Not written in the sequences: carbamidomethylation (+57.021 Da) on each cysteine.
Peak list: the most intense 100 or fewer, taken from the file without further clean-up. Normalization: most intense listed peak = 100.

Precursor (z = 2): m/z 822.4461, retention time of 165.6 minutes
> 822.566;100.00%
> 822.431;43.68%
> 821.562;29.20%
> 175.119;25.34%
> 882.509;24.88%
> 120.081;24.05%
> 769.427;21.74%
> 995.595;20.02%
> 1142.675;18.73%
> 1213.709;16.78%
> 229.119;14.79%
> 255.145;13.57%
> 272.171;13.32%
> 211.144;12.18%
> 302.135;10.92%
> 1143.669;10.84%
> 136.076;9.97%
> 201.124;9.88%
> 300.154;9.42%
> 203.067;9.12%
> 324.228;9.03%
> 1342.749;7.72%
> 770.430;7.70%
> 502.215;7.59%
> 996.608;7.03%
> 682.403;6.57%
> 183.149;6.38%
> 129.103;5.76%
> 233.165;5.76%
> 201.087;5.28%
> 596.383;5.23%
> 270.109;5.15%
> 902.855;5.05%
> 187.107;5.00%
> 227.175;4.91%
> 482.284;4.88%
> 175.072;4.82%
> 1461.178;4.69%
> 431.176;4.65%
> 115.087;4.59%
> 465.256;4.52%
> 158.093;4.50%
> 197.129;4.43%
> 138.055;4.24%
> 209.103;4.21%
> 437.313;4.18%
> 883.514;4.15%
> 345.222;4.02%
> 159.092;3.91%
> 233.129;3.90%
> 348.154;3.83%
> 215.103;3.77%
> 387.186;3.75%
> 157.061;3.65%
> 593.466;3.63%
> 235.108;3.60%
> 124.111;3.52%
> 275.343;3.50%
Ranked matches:
1. SDVEAFLLSSLHAVR 0.99
PTMs: none
Chemical formula: C73H118N20O23
Error: +5.9 ppm
Explained intensity: 49%
Backbone bonds with an ion: 11 of 14
Protein: Uncharacterized protein (CHLRE_07g317850v5, A8I6L8)
Protein's organism: Chlamydomonas reinhardtii
Peaks accounted for: y1 at 175.12, y8 at 882.51, immonium F at 120.08, y7 at 769.43, y9 at 995.60, y10 at 1142.68, y11 at 1213.71, int(VE) at 229.12, b3 at 302.14, y10 iso1 at 1143.67, int(LS) at 201.12, int(VEA) at 300.15, b2 at 203.07, y12 at 1342.75, y7 iso1 at 770.43, b5 at 502.22, y6 at 682.40, int(EA) at 201.09, int(DV-CO) at 187.11, int(LL) at 227.18, y4 at 482.28, a2 at 175.07, b4 at 431.18, y4-NH3 at 465.26, y1-NH3 at 158.09, int(HA) at 209.10, y8 iso1 at 883.51, y3 at 345.22, int(EAF) at 348.15, int(DV) at 215.10

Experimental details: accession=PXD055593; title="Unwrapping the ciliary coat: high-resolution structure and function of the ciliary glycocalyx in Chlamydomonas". organism=Chlamydomonas reinhardtii. Conditions of this sample: strain: M32; genotype: wild type; material: isolated cilia. Proteolytic enzyme: trypsin. Instrument: Q Exactive HF, HCD.